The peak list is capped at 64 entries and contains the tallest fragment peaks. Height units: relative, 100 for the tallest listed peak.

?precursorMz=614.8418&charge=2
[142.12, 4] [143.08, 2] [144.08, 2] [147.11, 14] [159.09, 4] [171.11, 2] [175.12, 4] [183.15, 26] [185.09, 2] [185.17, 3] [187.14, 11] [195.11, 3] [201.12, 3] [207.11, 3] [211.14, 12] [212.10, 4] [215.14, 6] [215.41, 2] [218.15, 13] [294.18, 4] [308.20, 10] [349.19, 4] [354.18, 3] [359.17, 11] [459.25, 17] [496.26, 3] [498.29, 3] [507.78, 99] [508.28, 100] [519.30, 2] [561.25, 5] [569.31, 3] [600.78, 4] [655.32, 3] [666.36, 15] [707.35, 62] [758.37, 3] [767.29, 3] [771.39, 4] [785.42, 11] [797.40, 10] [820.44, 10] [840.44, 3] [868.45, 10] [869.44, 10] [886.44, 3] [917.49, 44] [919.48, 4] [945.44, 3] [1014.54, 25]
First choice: LTPPLPNFMAK (0.99)
Modifications: none
Molecular formula: C58H93N13O14S
Precursor error: +0.4 ppm
Bonds covered: 8 of 10
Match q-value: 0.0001
From protein: Soluble lytic murein transglycosylase (Bd1285, Q6MNH0)
Residues: 58-68
Protein's organism: Bdellovibrio bacteriovorus
Neutral mass: 1227.669 Da
Residues the ladder does not order: L1-T2, P6-N7
Peak assignments:
ion	m/z
y1	147.11
PL-CO internal	183.15
a2	187.14
PP internal	195.11
y2-NH3	201.12
PL internal	211.14
PN internal	212.10
b2	215.14
y2	218.15
b3-H2O	294.18
PPL internal	308.20
y3	349.19
y6^2+	354.18
PNF internal	359.17
y8^2+	459.25
y4	496.26
y9^2+	507.78
y9^2+ isotope	508.28
PNFMA internal	561.25
PLPNF internal	569.31
PPLPNF internal	666.36
y6	707.35
y7	820.44
y8	917.49
y9	1014.54

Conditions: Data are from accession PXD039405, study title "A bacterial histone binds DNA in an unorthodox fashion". Conditions of this sample: organism: Bdellovibrio bacteriovorus; material: cells; extract: whole cell extract; method: Q Exactive, HCD, 120 min gradient. Enzyme: trypsin. Precursors were fragmented using HCD.